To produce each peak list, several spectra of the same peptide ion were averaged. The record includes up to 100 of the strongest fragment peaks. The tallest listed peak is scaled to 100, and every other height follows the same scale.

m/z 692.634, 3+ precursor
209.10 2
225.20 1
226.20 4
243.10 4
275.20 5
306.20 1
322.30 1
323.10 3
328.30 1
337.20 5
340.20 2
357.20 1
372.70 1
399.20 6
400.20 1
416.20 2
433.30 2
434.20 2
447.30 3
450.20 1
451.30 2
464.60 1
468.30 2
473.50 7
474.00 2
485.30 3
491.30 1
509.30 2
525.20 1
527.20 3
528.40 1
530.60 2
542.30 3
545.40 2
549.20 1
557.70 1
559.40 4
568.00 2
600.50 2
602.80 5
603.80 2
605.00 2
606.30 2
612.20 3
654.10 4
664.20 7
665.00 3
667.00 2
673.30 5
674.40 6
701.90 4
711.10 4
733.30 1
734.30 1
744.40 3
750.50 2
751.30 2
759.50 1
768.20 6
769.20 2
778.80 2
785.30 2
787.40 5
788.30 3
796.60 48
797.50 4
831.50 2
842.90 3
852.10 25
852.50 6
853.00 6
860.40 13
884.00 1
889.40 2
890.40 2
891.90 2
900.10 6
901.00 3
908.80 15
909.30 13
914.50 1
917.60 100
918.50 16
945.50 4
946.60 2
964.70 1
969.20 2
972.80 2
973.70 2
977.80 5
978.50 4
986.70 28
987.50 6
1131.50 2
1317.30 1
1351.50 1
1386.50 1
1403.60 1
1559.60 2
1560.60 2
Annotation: 917.60 [y18++], 796.60 [y16++], 909.30 [y18-NH3++], 860.40 [y17++], 602.80 [y12++], 275.20 [y2+], 787.40 [y16-H2O++], 673.30 [y6+], 337.20 [y6++], 711.10 [y14++], 243.10 [b2+], 945.50 [y9+], 226.20 [b2-NH3+], 744.40 [y7+], 485.30 [b4+], 447.30 [y4+], 542.30 [b5+], 667.00 [b13++], 831.50 [y8+], 946.60 [y9+ isotope]
First choice: NQNQGNESSGDNSAPEGDKK
Assignment confidence: high
Lower-ranked matches: none in contention
Elemental formula: C79H126N28O38
Monoisotopic mass: 2074.8788 Da
Share of listed intensity explained: 46%
Cleavages seen: 12 of 19
Protein match: Iron-sulfur cluster biogenesis chaperone, mitochondrial (ssc1, P22774)
Position in protein: 655-674
Protein's organism: Schizosaccharomyces pombe
Order not fixed by the main ion series: N1-Q2, E7-S8, S9-D11, P15-E16, G17-D18

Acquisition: Sample: Schizosaccharomyces pombe. These are CID spectra. MS2 resolution: low (0.5 m/z tolerance).